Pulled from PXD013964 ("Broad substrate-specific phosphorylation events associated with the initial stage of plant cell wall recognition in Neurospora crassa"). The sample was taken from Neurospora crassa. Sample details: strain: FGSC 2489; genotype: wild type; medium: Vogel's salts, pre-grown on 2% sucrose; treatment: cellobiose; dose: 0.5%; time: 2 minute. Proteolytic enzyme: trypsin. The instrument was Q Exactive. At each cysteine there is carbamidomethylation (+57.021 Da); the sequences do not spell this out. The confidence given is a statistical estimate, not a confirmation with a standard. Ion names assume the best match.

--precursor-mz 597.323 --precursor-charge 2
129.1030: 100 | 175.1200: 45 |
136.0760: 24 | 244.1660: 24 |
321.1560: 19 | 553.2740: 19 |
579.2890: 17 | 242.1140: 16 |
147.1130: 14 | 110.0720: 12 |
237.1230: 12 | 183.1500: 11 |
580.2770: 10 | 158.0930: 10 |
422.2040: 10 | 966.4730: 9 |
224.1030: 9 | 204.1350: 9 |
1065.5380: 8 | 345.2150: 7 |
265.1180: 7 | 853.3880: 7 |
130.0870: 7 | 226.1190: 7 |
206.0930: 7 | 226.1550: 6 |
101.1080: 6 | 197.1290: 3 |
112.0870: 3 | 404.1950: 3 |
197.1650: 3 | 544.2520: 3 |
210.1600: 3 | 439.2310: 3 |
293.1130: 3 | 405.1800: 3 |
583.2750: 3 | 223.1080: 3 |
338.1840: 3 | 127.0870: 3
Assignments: 147.1130 (y1 +K), 244.1660 (y2 +P), 345.2150 (y3 +T), 853.3880 (y7), 966.4730 (y8 +I), 1065.5380 (y9 +V), 129.1030 (y1-H2O), 130.0870 (y1-NH3), 226.1550 (y2-H2O), 210.1600 (b2-H2O), 101.1080 (a1), 136.0760 (immonium Y)
Assignment: KVIESYETPK, probability 99%
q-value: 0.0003; Protein: Translation initiation factor eIF2B subunit delta (NCU01468, Q7RXW3); Position in protein: 184-193; Protein's organism: Neurospora crassa